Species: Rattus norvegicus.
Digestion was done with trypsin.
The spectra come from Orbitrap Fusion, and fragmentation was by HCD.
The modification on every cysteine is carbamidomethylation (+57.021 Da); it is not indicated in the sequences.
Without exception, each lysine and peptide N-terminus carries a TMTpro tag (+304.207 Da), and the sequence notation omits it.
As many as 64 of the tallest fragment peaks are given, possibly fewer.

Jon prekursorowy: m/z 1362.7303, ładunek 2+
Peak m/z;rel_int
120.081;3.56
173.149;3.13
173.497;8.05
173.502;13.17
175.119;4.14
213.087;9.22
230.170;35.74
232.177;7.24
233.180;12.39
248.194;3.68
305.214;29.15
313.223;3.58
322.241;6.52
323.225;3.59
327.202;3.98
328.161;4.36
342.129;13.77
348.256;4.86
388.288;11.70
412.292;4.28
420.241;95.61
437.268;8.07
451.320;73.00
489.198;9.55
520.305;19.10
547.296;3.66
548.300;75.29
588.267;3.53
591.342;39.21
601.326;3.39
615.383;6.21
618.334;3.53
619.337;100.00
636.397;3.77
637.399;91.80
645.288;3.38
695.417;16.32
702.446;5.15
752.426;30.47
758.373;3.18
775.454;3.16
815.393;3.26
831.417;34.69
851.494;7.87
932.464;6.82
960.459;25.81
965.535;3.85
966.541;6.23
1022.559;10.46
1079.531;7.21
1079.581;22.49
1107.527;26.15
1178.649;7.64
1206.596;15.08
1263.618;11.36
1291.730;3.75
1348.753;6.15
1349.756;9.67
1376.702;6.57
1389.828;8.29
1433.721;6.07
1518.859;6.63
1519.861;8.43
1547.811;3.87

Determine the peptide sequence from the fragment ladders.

The precursor sits at m/z 1362.7303 with charge 2+, so the neutral mass is 2723.446 Da.

y ladder from the C-terminus, baseline water + proton = 19.018:
y1 451.320: +432.302 = K(+304.21)
y2 637.399: +186.079 = W
y3 752.426: +115.027 = D
y4 851.494: +99.068 = V
y5 965.535: +114.041 = N
y6 1022.559: +57.024 = G
y7 1079.581: +57.022 = G
y8 1178.649: +99.068 = V
y9 1291.730: +113.081 = L/I
y10 1348.753: +57.023 = G
y12 1518.859: +170.106 = tentatively A + V, or G + L/I, order unknown
How far from the last y ion to MH+? 1205.59 = residues not identified by this step

Start at 1.007 (a proton) and follow the b series from the N-terminus:
b1 420.241: +419.234 = D with the terminal +304.21
b2 548.300: +128.059 = Q
b3 619.337: +71.037 = A
b5 831.417: +212.080 = tentatively D + P, order unknown
b6 960.459: +129.042 = E
b7 1107.527: +147.068 = F
b8 1206.596: +99.069 = V
b9 1263.618: +57.022 = G
b10 1376.702: +113.084 = L/I
b11 1433.721: +57.019 = G

These singly charged ions give only part of the sequence: DQA(212.080 Da)EFVGLGLVGGNVDWK. Each L may be isoleucine.

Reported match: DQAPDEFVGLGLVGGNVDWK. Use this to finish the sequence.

Gap 212.080 -> PD (212.080)
Its calculated mass is 2723.442 Da, and the precursor gives 2723.446.

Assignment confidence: 99%
Interpreted peaks:
120.081	immonium F
213.087	int(PD)
305.214	whole tag
327.202	int(VGLG)
328.161	int(VGGN)
342.129	int(PDE)
420.241	b1
451.320	y1
489.198	int(PDEF)
520.305	a2
548.300	b2
588.267	int(PDEFV)
591.342	a3
601.326	b3-18
619.337	b3
637.399	y2
645.288	int(PDEFVG)
752.426	y3
831.417	b5
851.494	y4
932.464	a6
960.459	b6
965.535	y5
1022.559	y6
1079.531	a7
1079.581	y7
1107.527	b7
1178.649	y8
1206.596	b8
1263.618	b9
1291.730	y9
1348.753	y10
1349.756	y10 13C
1376.702	b10
1433.721	b11
1518.859	y12
1519.861	y12 13C